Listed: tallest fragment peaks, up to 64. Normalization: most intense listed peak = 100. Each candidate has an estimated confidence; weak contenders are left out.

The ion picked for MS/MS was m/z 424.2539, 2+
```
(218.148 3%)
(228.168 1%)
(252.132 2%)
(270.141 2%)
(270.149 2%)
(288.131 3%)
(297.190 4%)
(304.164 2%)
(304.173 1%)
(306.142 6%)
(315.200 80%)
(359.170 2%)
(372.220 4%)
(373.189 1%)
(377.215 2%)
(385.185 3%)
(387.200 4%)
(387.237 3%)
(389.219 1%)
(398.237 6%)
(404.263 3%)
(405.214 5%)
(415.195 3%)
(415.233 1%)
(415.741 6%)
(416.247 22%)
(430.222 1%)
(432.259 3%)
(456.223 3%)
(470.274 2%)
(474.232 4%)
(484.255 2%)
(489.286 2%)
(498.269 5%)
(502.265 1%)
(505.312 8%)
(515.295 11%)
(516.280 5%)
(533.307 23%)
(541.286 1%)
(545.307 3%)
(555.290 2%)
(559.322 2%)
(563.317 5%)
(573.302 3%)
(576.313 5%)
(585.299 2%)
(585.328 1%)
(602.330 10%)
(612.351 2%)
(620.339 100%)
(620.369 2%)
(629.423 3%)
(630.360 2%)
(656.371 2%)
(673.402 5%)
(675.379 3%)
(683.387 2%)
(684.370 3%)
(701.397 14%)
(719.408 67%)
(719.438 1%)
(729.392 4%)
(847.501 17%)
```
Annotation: [(218.148, "y2 +AK"), (315.200, "y3 +P"), (416.247, "y4 +T"), (563.317, "y5 +F"), (620.339, "y6 +G"), (719.408, "y7 +V"), (228.168, "b2 +KV"), (432.259, "b4 +GF"), (533.307, "b5 +T"), (630.360, "b6 +P"), (701.397, "b7 +A"), (297.190, "y3-18"), (398.237, "y4-18"), (545.307, "y5-18"), (602.330, "y6-18"), (415.233, "b4-17"), (515.295, "b5-18"), (516.280, "b5-17"), (612.351, "b6-18"), (683.387, "b7-18"), (684.370, "b7-17"), (404.263, "a4"), (505.312, "a5"), (673.402, "a7"), (415.741, "parent-17^2"), (847.501, "parent"), (252.132, "int TPA-18"), (270.141, "int TPA"), (288.131, "int GFT-18"), (304.164, "int VGF"), (306.142, "int GFT"), (405.214, "int VGFT")]
Best match: KVGFTPAK (prob. 0.99)
Intensity explained: 85%
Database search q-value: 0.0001
Source protein: DNA-binding protein HU (CCNA_02416, A0A0H3CAE3)
Position in protein: 77-84
Neutral mass: 846.493 Da
Residues the ladder does not order: none

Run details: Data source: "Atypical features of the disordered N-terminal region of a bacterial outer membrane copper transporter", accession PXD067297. The specimen is from Caulobacter vibrioides NA1000. Peptides were produced with trypsin as the protease. Mass spectrometer: timsTOF Pro.